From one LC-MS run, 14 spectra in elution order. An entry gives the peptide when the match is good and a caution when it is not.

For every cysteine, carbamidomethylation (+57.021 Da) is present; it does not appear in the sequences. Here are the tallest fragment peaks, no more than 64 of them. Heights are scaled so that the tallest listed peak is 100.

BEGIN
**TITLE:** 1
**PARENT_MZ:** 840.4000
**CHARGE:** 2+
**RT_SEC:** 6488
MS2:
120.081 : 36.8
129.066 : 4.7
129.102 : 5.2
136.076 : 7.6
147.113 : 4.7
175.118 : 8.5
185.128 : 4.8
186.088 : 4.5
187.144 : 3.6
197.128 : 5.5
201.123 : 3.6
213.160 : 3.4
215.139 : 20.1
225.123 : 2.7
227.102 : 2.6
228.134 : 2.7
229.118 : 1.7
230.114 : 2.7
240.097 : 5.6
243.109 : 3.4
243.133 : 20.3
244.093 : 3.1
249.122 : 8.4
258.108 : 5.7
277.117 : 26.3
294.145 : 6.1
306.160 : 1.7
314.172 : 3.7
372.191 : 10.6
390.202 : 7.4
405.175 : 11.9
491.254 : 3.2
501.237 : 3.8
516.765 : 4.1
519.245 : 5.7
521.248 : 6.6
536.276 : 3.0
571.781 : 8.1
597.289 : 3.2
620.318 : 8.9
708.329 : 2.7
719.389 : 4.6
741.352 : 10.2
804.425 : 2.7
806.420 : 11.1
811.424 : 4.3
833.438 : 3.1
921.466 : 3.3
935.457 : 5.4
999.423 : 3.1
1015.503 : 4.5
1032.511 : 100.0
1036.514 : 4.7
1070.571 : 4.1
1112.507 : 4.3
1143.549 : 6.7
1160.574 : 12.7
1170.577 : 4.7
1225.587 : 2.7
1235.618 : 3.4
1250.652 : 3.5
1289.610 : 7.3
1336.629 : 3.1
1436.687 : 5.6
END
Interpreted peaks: y9 1032.511 | imm. F 120.081 | int. FE 277.117 | b2 243.133 | a2 215.139 | y10 1160.574 | int. FEQ 405.175 | y7 806.420 | b3-H2O 372.191 | y5 620.318 | y1 175.118 | int. FE-CO 249.122 | y10-H2O(2+) 571.781 | b3 390.202 | y11 1289.610 | y10-NH3 1143.549 | y4 521.248 | b4 519.245 | int. EQ 258.108 | int. EQ-H2O 240.097 | y12 1436.687 | y8 935.457 | y6 719.389 | y9-NH3 1015.503 | y9(2+) 516.765 | b4-H2O 501.237 | int. EQ-CO 230.114 | b2-H2O 225.123 | int. PE 227.102 | y2 306.160
Suggested sequence: EIFEQPESVVNTMR picked at isotope +1
Conf.: fairly high
Alternative assignments: none found

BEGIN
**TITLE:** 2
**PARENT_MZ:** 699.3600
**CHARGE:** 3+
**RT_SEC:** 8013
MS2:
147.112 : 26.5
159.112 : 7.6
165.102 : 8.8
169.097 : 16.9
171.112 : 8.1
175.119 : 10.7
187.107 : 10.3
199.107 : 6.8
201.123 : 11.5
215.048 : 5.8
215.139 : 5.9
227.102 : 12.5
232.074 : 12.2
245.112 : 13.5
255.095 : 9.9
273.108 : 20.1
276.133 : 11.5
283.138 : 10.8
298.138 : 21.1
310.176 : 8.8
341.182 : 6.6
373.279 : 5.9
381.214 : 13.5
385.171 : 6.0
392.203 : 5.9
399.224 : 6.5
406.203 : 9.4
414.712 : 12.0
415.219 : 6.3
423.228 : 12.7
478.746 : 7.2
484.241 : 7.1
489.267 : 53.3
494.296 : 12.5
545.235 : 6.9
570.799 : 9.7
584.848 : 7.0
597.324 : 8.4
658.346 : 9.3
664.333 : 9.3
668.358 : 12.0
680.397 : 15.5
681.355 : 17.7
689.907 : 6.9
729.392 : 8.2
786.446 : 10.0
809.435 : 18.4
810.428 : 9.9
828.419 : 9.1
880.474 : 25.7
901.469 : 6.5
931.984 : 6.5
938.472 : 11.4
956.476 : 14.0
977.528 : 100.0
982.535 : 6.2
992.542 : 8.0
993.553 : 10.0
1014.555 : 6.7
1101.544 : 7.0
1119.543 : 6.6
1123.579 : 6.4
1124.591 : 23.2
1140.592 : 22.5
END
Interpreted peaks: y9 977.528 | y9(2+) 489.267 | y1 147.112 | y8 880.474 | y10 1140.592 | int. PAE 298.138 | y7 809.435 | b6 681.355 | int. PA 169.097 | y6 680.397 | b8 956.476 | y3 381.214 | y4 494.296 | b7(2+) 414.712 | int. FQ 276.133 | b8-H2O 938.472 | int. PAN 283.138 | int. SV 187.107 | y10(2+) 570.799 | b7-NH3(2+) 406.203 | b6-NH3 664.333 | b7 828.419 | y2 310.176 | int. PAESVL 597.324 | int. SV-CO 159.112 | b8(2+) 478.746 | int. PAESV 484.241 | b9-H2O 1101.544 | b6(2+) 341.182 | b9 1119.543 | b3 399.224 | int. PAES 385.171
Suggested sequence: [Acetyl]-LKDPANFQYPAESVLAYK
Conf.: high
Alternative assignments: none found

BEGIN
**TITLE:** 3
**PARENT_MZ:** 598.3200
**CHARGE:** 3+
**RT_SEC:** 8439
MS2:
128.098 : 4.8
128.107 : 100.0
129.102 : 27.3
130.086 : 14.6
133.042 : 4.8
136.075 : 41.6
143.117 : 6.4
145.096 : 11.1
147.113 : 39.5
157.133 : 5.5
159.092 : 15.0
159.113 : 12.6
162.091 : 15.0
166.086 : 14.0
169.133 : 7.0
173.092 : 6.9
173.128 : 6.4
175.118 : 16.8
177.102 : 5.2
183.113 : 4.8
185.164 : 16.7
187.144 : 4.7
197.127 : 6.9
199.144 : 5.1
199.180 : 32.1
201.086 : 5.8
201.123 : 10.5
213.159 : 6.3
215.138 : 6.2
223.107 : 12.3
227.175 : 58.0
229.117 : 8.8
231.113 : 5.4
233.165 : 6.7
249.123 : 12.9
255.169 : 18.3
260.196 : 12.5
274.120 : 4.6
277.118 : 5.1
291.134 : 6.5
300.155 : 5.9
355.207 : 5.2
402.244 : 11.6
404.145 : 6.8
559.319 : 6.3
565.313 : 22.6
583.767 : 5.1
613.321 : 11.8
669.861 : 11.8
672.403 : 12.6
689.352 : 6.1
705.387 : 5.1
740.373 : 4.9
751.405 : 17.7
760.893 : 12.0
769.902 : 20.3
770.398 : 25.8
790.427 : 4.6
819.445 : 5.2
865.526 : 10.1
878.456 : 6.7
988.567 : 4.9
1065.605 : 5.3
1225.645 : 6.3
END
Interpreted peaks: a1 128.107 | a2 227.175 | y1 147.113 | y1-H2O 129.102 | y13(2+) isotope 770.398 | y13(2+) 769.902 | b2 255.169 | y1-NH3 130.086 | y2 260.196 | y13-H2O(2+) 760.893 | y10(2+) 613.321 | y11(2+) 669.861 | y7 865.526 | y10 1225.645 | int. VEA 300.155 | y9 1065.605 | y14(2+) 819.445 | y12(2+) 705.387 | imm. C(cam) 133.042 | y3(2+) 187.144
Suggested sequence: [Acetyl]-LVEALCAEHQINLIK
Conf.: fairly high
Alternative assignments: none found

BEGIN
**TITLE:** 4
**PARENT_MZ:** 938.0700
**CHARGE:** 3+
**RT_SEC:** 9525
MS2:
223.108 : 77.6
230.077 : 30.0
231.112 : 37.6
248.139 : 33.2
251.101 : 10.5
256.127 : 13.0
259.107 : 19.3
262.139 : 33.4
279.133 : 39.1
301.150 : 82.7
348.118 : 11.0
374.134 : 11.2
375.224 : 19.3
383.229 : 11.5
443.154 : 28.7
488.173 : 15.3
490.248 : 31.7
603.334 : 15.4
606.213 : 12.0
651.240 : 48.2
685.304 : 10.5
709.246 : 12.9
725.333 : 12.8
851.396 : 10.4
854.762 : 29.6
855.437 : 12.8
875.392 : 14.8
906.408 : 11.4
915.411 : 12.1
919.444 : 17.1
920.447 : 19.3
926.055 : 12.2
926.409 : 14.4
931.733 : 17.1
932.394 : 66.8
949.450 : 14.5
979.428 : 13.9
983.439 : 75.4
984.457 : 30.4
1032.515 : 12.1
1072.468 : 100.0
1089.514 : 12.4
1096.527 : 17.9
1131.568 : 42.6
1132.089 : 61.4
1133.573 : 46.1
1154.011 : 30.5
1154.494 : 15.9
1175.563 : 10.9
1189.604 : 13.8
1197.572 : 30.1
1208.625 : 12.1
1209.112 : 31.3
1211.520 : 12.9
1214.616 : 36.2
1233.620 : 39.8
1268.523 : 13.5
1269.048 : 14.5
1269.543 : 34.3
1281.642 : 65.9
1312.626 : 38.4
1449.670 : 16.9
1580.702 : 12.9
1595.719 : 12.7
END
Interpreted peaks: y18(2+) 1072.468 | y8 983.439 | b5-NH3 651.240 | y11 1312.626 | y2 262.139 | a2 248.139 | y4 490.248 | y19(2+) 1154.011 | y10 1197.572 | y3 375.224 | b2-NH3 259.107 | y9 1096.527 | precursor-H2O(3+) 931.733 | y12 1449.670 | y5 603.334 | b4-NH3 488.173 | y16(2+) 979.428 | y21(2+) 1268.523 | y13 1580.702 | y12(2+) 725.333 | y15-NH3(2+) 906.408 | b3-NH3 374.134
Suggested sequence: QFDNYGEEFTMHDTIGCYLDIDK picked at isotope +1
Conf.: medium
Alternative assignments: Q[Deamidated]FDNYGEEFTMHDTIGCYLDIDK, very low; QFDN[Deamidated]YGEEFTMHDTIGCYLDIDK, very low

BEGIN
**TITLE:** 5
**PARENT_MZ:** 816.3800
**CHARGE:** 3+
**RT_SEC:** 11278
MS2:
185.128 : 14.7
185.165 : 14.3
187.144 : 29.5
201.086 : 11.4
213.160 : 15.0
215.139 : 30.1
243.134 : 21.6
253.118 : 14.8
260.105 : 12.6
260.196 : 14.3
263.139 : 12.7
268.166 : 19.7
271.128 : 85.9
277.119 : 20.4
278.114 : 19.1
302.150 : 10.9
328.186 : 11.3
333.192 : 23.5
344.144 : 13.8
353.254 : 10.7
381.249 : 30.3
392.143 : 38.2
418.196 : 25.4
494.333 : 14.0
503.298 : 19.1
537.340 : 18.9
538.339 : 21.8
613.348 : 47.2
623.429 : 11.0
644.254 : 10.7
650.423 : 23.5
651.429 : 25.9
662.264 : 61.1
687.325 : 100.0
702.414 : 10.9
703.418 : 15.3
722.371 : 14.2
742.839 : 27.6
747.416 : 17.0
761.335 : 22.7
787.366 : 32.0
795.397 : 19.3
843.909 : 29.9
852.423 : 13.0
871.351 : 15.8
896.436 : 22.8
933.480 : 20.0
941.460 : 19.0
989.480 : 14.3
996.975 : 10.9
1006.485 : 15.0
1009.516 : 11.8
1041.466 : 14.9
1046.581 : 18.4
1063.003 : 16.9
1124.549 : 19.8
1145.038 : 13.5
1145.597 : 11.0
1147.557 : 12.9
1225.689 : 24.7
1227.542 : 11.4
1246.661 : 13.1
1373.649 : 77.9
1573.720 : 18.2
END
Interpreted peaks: y12(2+) 687.325 | b2 271.128 | y12 1373.649 | b5 662.264 | int. DFE 392.143 | y14(2+) 787.366 | y15(2+) 843.909 | y13-H2O(2+) 742.839 | b3 418.196 | y2 333.192 | b6 761.335 | a2 243.134 | int. FE 277.119 | y4 503.298 | y14 1573.720 | int. VI 213.160 | b2-H2O 253.118 | int. IA 185.128 | int. VI-CO 185.165 | y8 989.480 | int. EDV 344.144 | y7 852.423 | y10 1147.557 | int. AE 201.086 | int. DVI 328.186 | b5-H2O 644.254
Suggested sequence: [Acetyl]-IDFEDVIAEPEGTHSFDGIWK
Conf.: high
Alternative assignments: none found

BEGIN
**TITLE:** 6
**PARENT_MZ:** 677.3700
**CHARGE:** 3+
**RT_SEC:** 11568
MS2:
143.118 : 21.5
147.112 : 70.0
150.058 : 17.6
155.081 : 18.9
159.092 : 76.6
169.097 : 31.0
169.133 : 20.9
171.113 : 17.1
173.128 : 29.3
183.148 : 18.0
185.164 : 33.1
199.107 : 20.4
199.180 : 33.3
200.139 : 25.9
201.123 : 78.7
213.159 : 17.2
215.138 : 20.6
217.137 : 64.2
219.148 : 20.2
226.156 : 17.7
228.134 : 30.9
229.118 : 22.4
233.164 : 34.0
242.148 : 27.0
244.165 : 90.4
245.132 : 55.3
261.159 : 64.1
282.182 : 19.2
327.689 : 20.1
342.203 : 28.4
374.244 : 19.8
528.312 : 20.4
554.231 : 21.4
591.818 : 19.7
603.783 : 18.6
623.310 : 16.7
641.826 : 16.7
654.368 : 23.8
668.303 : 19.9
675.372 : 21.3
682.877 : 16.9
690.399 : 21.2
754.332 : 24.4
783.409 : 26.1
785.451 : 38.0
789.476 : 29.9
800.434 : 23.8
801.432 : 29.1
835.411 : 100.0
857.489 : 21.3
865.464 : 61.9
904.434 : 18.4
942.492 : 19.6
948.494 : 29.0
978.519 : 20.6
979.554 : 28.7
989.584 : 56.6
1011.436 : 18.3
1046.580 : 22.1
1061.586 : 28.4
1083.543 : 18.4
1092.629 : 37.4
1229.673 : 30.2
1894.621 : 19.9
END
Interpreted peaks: y7 835.411 | y2 244.165 | y1 147.112 | a2 217.137 | b2 245.132 | y11 1229.673 | b7 isotope 801.432 | y8 948.494 | y9 1061.586 | b7-NH3 783.409 | b7 800.434 | b6-H2O 654.368 | y6 675.372 | y5 528.312 | int. PAL 282.182 | y2-H2O 226.156
Suggested sequence: LMVNLTQPALLCFGNLPK picked at isotope +1
Conf.: fairly high
Alternative assignments: none found

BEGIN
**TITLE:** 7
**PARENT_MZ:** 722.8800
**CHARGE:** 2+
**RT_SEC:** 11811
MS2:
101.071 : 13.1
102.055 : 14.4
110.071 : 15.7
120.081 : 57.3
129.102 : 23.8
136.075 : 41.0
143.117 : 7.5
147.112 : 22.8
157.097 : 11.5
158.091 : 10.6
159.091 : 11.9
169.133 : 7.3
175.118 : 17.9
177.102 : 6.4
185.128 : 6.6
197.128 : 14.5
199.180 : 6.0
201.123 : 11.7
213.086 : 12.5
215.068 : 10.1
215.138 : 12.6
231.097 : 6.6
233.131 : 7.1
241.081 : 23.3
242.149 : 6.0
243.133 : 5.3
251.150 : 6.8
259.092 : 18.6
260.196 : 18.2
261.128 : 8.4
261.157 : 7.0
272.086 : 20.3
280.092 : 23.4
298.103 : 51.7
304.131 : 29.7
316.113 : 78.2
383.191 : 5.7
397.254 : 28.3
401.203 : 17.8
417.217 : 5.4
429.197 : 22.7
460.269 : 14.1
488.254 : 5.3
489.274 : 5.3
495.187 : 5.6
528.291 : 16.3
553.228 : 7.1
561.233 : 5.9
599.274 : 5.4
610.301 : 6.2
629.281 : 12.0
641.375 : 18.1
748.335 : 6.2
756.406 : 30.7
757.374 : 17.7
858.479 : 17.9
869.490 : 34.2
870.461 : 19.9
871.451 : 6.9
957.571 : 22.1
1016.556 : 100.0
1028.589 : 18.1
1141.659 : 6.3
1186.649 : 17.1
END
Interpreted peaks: y8 1016.556 | b3 316.113 | imm. F 120.081 | b3-H2O 298.103 | y7 869.490 | y6 756.406 | y3 397.254 | y1-H2O 129.102 | b2-H2O 241.081 | y1 147.112 | b4 429.197 | b2 259.092 | y2 260.196 | y5 641.375 | a4 401.203 | y4 528.291 | imm. H 110.071 | int. IF 261.157 | int. HL 251.150 | a2 231.097
Suggested sequence: [Acetyl]-DTGIFLDLMHLK
Conf.: high
Alternative assignments: none found

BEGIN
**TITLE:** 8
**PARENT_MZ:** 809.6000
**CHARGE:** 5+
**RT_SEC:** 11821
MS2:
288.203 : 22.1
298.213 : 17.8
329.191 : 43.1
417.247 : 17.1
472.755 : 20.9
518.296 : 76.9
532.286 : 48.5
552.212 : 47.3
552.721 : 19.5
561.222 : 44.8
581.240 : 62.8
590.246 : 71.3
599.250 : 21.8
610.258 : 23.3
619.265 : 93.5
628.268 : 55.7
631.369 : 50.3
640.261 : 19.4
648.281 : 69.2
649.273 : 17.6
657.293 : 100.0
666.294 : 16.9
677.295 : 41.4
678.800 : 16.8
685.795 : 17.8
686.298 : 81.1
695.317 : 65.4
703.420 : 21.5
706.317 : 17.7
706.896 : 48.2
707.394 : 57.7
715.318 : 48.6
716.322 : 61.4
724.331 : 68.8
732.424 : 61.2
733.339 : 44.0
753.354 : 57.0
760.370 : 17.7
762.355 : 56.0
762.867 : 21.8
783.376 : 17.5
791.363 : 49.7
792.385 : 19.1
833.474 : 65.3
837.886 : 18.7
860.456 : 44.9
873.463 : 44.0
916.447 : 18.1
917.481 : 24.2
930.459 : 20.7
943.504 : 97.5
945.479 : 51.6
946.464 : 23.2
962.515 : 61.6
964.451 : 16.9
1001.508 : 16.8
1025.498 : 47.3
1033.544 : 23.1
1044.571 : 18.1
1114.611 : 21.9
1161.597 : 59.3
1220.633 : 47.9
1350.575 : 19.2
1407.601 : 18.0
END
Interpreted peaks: y4 518.296 | y7 833.474 | y8 962.515 | y6 732.424 | y11 1161.597 | y8-NH3 945.479 | y5 631.369 | y9 1033.544 | y2 288.203 | y8-H2O(2+) 472.755 | y18-H2O(2+) 930.459 | y3 417.247 | b7 964.451
Suggested sequence: EELDKYWSQQIEESTTVVTTQSAEVGAAETTLTELR picked at isotope +1
Conf.: fairly high
Alternative assignments: none found

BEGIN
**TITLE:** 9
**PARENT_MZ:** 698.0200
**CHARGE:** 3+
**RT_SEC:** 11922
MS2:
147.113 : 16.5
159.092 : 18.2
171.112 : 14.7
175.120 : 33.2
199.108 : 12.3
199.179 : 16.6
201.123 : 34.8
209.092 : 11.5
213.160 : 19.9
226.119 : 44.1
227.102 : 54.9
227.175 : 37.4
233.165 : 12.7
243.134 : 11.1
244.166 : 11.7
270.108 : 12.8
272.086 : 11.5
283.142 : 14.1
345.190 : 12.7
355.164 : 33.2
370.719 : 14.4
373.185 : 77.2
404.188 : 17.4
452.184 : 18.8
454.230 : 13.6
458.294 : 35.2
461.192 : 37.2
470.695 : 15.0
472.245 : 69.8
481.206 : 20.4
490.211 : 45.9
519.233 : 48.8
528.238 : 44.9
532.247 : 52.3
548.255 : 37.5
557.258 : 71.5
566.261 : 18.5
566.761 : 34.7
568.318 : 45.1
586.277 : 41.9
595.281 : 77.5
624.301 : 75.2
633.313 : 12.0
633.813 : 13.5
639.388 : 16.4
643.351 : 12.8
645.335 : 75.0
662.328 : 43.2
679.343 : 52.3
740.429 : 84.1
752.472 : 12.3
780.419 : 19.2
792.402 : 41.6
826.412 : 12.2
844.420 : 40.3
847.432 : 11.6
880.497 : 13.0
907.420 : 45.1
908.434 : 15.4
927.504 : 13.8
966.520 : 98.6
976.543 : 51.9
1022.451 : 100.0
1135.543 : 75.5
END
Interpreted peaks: y8 1022.451 | int. PQF 373.185 | y9 1135.543 | y5 645.335 | b4 472.245 | b2-H2O 227.102 | y4 532.247 | b6-H2O 679.343 | y7 907.420 | y6 792.402 | b7 844.420 | y1 175.120 | b3-H2O 355.164 | y3 404.188 | b4-H2O 454.230 | b7-H2O 826.412
Suggested sequence: [Acetyl]-TTQVPQFILDDFIQNDR
Conf.: high
Alternative assignments: none found

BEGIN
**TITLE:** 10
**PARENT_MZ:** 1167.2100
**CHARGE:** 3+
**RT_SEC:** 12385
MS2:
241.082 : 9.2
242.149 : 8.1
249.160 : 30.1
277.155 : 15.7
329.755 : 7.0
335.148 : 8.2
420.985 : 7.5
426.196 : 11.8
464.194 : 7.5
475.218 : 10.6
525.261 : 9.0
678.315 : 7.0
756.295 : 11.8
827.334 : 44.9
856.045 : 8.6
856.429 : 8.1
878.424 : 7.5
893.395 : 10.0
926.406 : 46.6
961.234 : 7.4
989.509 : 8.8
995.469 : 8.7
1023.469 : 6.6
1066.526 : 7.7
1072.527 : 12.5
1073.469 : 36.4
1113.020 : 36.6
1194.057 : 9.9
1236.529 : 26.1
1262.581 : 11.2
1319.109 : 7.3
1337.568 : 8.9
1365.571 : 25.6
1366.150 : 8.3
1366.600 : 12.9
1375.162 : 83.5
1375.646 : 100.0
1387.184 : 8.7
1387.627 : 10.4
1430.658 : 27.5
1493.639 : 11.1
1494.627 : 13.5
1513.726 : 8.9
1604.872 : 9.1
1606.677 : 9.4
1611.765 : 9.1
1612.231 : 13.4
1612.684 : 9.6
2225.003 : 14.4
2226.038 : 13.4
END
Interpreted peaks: y23(2+) 1375.162 | y7 926.406 | y6 827.334 | y18(2+) 1113.020 | y8 1073.469 | a2 249.160 | y24-NH3(2+) 1430.658 | y9 1236.529 | y10 1365.571 | b2 277.155 | y18 2225.003 | int. PQEA 426.196 | y5 756.295 | y21(2+) 1262.581 | y11 1493.639 | b4-H2O 475.218 | y27(2+) 1611.765 | y23-H2O(2+) 1366.150 | y2 335.148 | int. LQ 242.149 | y3 464.194
Suggested sequence: LYSEEQPQEAVPHLEAALQEYFVAYEECR picked at isotope +1
Conf.: low
Alternative assignments: LYSEEQPQ[Deamidated]EAVPHLEAALQEYFVAYEECR, very low; LYSEEQ[Deamidated]PQEAVPHLEAALQEYFVAYEECR, very low

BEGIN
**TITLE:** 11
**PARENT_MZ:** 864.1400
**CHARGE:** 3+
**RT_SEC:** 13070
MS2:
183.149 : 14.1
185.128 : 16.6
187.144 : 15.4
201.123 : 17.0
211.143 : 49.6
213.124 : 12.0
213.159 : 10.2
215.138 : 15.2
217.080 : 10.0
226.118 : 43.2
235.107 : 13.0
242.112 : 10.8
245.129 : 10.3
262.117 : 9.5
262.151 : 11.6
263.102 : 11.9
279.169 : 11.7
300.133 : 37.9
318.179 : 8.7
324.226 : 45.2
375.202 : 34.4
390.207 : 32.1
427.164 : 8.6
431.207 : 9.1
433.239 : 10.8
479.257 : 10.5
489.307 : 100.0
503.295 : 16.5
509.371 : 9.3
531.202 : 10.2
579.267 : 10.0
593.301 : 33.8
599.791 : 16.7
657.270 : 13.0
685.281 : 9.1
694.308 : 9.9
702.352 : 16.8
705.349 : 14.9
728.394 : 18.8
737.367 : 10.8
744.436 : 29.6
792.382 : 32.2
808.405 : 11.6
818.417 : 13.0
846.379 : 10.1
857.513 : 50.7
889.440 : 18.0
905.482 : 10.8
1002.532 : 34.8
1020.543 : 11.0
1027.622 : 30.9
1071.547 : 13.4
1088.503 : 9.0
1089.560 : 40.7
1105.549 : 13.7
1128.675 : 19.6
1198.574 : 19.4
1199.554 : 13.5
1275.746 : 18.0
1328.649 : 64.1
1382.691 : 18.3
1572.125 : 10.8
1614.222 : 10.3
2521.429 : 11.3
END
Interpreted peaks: y7 857.513 | b10 1089.560 | b9 1002.532 | b5 593.301 | y3 390.207 | y9 1027.622 | y6 744.436 | y10 1128.675 | b8 889.440 | y11 1275.746 | a2 201.123 | y4 503.295 | b10-H2O 1071.547 | b7 818.417 | y2 262.151 | b4 479.257 | y2-NH3 245.129
Suggested sequence: DIIHNPQALSPQFTGILQLLQSR picked at isotope +1
Conf.: medium
Alternative assignments: DIIHNPQALSPQ[Deamidated]FTGILQLLQSR, very low
The extra dalton could be deamidation or an isotope peak.

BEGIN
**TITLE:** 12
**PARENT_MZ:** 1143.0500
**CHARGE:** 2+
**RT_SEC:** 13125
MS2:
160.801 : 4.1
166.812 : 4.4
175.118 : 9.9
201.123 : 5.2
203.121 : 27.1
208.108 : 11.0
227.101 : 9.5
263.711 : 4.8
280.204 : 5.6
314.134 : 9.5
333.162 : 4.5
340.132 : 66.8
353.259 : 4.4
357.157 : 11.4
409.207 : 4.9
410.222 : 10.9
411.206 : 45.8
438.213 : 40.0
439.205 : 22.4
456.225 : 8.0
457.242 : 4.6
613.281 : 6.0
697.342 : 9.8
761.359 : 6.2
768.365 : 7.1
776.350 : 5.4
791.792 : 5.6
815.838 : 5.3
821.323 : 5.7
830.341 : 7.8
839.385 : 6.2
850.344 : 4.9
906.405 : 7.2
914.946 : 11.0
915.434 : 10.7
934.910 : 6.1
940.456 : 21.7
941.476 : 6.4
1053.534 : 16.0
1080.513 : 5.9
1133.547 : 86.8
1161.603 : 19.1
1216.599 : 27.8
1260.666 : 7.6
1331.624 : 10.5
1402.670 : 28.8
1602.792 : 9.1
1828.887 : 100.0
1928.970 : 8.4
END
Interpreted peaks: y16 1828.887 | precursor-H2O(2+) 1133.547 | b3-NH3 340.132 | b4-H2O 438.213 | y12 1402.670 | y10 1216.599 | b4-NH3 439.205 | y8 940.456 | y9 1053.534 | b3 357.157 | b2-H2O 208.108 | y16(2+) 914.946 | y11 1331.624 | y1 175.118 | y5 697.342 | int. PES 314.134 | int. PE 227.101 | y14 1602.792 | b4 456.225 | y6 768.365 | int. PESLAD 613.281 | int. SL 201.123
Suggested sequence: QPMVPESLADYITAAYVEMR picked at isotope +1
Conf.: fairly high
Alternative assignments: none found

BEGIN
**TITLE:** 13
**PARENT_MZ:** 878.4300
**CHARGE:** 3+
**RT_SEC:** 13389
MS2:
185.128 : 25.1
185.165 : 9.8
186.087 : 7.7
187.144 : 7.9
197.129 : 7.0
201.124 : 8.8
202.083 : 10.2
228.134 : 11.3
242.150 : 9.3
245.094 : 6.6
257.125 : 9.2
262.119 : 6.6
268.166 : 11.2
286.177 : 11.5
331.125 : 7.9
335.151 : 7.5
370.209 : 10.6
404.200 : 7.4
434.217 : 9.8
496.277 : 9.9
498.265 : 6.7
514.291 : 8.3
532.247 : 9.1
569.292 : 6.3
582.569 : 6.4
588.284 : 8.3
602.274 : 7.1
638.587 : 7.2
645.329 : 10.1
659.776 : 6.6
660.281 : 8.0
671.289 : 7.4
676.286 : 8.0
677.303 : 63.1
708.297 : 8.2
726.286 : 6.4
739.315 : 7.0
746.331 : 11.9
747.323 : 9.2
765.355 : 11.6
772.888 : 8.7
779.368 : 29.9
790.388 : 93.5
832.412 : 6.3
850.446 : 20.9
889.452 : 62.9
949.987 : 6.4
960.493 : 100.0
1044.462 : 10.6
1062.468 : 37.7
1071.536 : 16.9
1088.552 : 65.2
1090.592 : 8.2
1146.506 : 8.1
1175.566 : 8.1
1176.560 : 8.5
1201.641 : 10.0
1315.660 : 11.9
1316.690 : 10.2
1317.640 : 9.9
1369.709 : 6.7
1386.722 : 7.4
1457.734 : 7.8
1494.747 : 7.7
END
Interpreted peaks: y8 960.493 | y6 790.388 | y9 1088.552 | y5 677.303 | y7 889.452 | b10 1062.468 | b2 185.128 | y9-NH3 1071.536 | y11 1315.660 | b3 286.177 | int. NL 228.134 | b3-H2O 268.166 | b10-H2O 1044.462 | int. IAAN 370.209 | b6 645.329 | y10 1201.641 | b5-H2O 496.277 | b13 1317.640 | y3 434.217 | int. QI 242.150 | int. AAN 257.125 | b11 isotope 1176.560 | b5 514.291 | b11 1175.566 | y5-NH3 660.281 | int. SDQ 331.125 | y13 1457.734 | int. AN 186.087 | y2 335.151 | y12 1386.722 | y12-NH3 1369.709
Suggested sequence: IATLDMSSDQIAANLQAVINEVCR picked at isotope +1
Conf.: fairly high
Alternative assignments: none found

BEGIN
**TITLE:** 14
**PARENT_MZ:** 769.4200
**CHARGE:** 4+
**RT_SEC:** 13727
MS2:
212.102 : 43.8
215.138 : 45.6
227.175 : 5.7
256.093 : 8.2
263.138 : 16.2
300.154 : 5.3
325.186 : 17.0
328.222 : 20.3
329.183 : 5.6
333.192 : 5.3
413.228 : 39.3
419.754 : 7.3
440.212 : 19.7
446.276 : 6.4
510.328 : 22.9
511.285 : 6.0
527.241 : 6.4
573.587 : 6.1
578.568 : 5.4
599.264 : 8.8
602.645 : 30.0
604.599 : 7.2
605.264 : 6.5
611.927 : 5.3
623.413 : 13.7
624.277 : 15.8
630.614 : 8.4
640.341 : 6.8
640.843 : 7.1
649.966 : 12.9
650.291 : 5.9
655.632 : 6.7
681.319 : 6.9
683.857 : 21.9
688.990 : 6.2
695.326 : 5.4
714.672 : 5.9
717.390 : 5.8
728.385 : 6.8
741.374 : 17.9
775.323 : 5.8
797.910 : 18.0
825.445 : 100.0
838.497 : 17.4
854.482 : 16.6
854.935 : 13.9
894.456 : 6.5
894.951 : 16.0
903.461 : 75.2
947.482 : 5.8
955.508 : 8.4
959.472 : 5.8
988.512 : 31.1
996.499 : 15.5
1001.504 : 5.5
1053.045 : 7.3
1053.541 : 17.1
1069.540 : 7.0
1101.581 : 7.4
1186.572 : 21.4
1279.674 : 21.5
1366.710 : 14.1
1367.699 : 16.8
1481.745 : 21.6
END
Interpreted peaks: y16(2+) 903.461 | b2 215.138 | int. PN 212.102 | y16(3+) 602.645 | b5-H2O 510.328 | y12(2+) 683.857 | y13 1481.745 | y11 1279.674 | b3 328.222 | int. PNID 440.212 | y14(2+) 797.910 | y13(2+) 741.374 | b8-H2O 838.497 | y19(2+) isotope 1053.541 | int. PNI 325.186 | y16-NH3(2+) 894.951 | y18(2+) 996.499 | y12 1366.710 | y15(2+) 854.935 | b6-H2O 623.413 | y8 955.508 | y19(2+) 1053.045 | y11(2+) isotope 640.843 | y9 1069.540 | y11(2+) 640.341 | y16-H2O(2+) 894.456 | y3 446.276 | y17-NH3(2+) 959.472 | y6 717.390 | int. IL 227.175 | int. SIQ 329.183 | y2 333.192 | int. LGE 300.154
Suggested sequence: TILLSIQSLLGEPNIDSPLNTHAAELWK picked at isotope +1
Conf.: fairly high
Alternative assignments: none found

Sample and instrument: Sample organism: Homo sapiens. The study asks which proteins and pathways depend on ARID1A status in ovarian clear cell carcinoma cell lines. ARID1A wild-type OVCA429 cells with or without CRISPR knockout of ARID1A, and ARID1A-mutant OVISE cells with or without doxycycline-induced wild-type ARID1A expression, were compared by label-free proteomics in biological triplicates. Proteins were subjected to digestion with trypsin. Fragmentation technique: HCD.